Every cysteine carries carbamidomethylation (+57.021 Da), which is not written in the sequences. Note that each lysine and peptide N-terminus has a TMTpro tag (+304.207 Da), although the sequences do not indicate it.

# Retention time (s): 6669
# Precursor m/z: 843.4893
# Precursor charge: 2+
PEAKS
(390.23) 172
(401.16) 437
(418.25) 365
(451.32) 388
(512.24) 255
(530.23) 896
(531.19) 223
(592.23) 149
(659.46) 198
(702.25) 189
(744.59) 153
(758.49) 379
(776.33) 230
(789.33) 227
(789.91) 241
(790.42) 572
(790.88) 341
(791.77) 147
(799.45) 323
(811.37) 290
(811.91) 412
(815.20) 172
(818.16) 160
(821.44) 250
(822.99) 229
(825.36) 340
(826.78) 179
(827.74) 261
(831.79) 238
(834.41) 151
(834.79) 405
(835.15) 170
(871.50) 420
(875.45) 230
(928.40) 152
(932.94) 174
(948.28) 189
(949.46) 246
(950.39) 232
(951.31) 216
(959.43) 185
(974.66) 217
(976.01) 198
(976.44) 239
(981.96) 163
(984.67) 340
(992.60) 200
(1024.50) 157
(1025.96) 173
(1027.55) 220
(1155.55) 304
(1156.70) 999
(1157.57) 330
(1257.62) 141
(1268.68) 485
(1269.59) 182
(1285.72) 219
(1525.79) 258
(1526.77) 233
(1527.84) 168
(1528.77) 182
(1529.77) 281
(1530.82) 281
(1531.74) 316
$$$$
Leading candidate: LIQVLIGDEPER (confidence 99%)
Formula: C69[13C]7H129N17[15N]2O23; Calculated monoisotopic mass: 1684.9684 Da; Bond coverage: 8 of 11; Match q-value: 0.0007; Taxon: Homo sapiens; Residues whose order the peaks leave open: G7-D8, P10-R12
Assigned peaks: 1156.70 = b8; 530.23 = y4; 1268.68 = y11; 401.16 = y3; 871.50 = b5; 834.79 = p-H2O++; 758.49 = b4; 418.25 = b1; 984.67 = b6; 1157.57 = b8 iso1; 1155.55 = y10; 512.24 = y4-H2O; 531.19 = y4 iso1; 1027.55 = y9; 1285.72 = b9; 659.46 = b3; 702.25 = y6; 1269.59 = y11 iso1; 390.23 = a1; 928.40 = y8

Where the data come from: The analysed material came from Homo sapiens. Recorded for this sample: strain: Ramos; material: cells; extract: streptavidin enrichment of probe-labelled proteins (protein-directed ABPP); method: TMT multiplex, MS3, Orbitrap; multiplexed conditions: DMSO or competitors FWG-1A, FWG-1B, FWG-2A, FWG-2B (50 µM, 3 h) followed by alkyne probes FWG-3A, FWG-3B, FWG-4A, FWG-4B (10 µM, 1 h); fraction: 08. Protease for the digest: trypsin. Fragmentation | CID. The fragment scans are low resolution (about ±0.5 m/z).